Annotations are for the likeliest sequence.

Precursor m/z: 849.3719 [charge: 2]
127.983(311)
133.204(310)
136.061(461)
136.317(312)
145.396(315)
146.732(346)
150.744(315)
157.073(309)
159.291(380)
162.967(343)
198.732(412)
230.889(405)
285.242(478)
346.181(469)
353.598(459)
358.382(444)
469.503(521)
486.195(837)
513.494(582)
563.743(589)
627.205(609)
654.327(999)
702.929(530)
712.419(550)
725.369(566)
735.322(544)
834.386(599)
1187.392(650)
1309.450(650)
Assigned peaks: 346.181 y(3) +GNR; 654.327 y(6) +PNP; 725.369 y(7) +A
Best hit: EQEDQDEVAPNPGNR, probability 0.60; alternatively other, probability 0.40

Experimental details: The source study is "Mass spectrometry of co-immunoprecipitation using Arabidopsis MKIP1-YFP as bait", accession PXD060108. This one is from Arabidopsis thaliana. enzyme=trypsin. Data were collected on Q Exactive. Fragments with a clear isotope pattern were recalculated as singly charged ions.